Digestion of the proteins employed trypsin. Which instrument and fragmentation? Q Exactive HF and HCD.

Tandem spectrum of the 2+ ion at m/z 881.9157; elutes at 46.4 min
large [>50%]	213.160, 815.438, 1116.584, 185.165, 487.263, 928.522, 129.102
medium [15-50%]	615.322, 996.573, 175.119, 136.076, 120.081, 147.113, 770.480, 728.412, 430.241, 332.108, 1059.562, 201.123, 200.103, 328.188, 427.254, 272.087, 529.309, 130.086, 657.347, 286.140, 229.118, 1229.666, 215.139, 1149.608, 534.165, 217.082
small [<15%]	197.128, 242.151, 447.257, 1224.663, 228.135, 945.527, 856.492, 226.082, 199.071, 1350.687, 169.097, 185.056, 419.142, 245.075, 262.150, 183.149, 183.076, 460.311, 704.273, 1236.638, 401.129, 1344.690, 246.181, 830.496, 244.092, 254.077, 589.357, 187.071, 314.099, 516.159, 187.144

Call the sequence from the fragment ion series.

Precursor m/z 881.9157, charge 2+, neutral mass 1761.817 Da.

Take water plus a proton (19.018) as the start and read the y series from the C-terminus:
y1 175.119: +156.101 = R
y2 262.150: +87.031 = S
y4 430.241: +168.091 = a gap consistent with A + P
y5 487.263: +57.022 = G
y6 615.322: +128.059 = Q
y7 728.412: +113.090 = L/I
y8 815.438: +87.026 = S
y9 928.522: +113.084 = L/I
y10 1059.562: +131.040 = M
y11 1116.584: +57.022 = G
y12 1229.666: +113.082 = L/I
y13 1344.690: +115.024 = D
End of the y ladder to MH+: 418.13 = an open gap

Reading the b ions from the N-terminus, with a proton (1.007) as the start:
b 419.142: +418.135 = an open gap
b 534.165: +115.023 = D
b 704.273: +170.108 = a gap consistent with A + V, or G + L/I

That gives [418.135 Da]DLGMLSLQG[168.091 Da]SR; these steps do not settle the rest. L is written for L/I.

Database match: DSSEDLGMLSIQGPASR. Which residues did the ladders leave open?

DSSE accounts for the 418.135 gap (calc. 418.134).
PA accounts for the 168.091 gap (calc. 168.090).
The peptide's calculated mass is 1761.820 Da.

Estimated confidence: 0.99
Peak assignments:
| m/z | ion |
|---|---|
| 175.12 | y1 |
| 185.06 | b2-H2O |
| 262.15 | y2 |
| 272.09 | b3-H2O |
| 286.14 | internal DLG |
| 314.10 | internal SED-H2O |
| 332.11 | internal SED |
| 401.13 | b4-H2O |
| 419.14 | b4 |
| 430.24 | y4 |
| 487.26 | y5 |
| 516.16 | b5-H2O |
| 534.17 | b5 |
| 615.32 | y6 |
| 704.27 | b7 |
| 728.41 | y7 |
| 815.44 | y8 |
| 928.52 | y9 |
| 1059.56 | y10 |
| 1116.58 | y11 |
| 1229.67 | y12 |
| 1344.69 | y13 |